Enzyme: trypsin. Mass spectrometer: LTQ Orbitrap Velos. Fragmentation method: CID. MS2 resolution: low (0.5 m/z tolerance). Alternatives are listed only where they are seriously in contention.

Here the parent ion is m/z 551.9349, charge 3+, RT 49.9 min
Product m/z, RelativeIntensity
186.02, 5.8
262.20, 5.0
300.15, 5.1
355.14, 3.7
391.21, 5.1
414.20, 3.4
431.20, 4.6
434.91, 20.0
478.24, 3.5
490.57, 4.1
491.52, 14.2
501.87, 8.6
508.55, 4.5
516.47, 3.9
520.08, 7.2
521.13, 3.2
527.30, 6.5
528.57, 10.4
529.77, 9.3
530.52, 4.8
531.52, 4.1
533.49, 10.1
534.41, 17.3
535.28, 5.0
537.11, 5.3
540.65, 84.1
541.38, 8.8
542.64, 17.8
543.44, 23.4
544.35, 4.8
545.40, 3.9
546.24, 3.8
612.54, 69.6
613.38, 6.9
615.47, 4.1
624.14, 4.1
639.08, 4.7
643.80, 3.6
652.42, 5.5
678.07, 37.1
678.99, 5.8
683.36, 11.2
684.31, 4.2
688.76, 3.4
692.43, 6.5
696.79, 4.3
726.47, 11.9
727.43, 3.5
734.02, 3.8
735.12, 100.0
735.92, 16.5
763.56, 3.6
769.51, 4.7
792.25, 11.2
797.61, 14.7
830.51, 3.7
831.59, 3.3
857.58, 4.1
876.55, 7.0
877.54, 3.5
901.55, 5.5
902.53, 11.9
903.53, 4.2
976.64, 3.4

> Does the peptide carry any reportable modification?
Modifications to report: none.

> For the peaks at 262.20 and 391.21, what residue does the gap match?
The gap equals 129.01 and corresponds to glutamate (E), which has a residue mass of 129.04.

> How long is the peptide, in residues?
It has 14 residues.

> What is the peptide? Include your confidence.
ANNMLEIGKYEESR
Est. probability: 99%

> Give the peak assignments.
{"262.20": "y2+", "391.21": "y3+", "683.36": "y5+", "434.91": "y7++", "491.52": "y8++", "612.54": "y10++", "678.07": "y11++", "735.12": "y12++", "792.25": "y13++", "528.57": "y13+++", "186.02": "b2+", "300.15": "b3+", "431.20": "b4+", "696.79": "b12++", "684.31": "y5+ iso1"}

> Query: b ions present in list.
b2, b3, b4 and b12.

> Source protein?
Transcriptional regulator, TPR family (CD630_36680, Q181S0), residues 243 to 256.

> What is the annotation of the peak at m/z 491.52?
That peak, m/z 491.52, is y8++: the last 8 residues (IGKYEESR), charge 2+.